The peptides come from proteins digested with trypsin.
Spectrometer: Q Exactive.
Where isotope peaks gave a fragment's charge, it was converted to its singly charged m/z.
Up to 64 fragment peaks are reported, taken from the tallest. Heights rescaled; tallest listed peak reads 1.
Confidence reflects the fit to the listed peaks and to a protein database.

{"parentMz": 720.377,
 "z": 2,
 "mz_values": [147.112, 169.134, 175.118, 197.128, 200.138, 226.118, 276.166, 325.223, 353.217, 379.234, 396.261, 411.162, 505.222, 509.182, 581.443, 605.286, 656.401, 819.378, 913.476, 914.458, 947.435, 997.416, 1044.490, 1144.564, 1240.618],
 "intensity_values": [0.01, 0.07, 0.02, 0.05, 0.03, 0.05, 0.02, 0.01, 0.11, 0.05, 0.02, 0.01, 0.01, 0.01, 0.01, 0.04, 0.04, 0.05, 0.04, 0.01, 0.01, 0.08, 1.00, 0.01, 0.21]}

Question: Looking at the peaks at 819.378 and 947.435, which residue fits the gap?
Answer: With a residue mass of 128.059, glutamine (Q) matches the gap of 128.057.

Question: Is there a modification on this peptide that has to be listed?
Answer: Nope.

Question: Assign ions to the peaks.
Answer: 169.134 [int(PV-28)]; 175.118 [y1]; 197.128 [int(PV)]; 200.138 [b2]; 226.118 [int(PQ)]; 276.166 [y2]; 325.223 [int(KPV)]; 379.234 [b4-17]; 396.261 [b4]; 605.286 [y5]; 819.378 [y7]; 947.435 [y8]; 1044.490 [y9]; 1240.618 [y11]

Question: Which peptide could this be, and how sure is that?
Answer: AKPVPQVDEAETR
Posterior probability: 0.99
Alternatives: none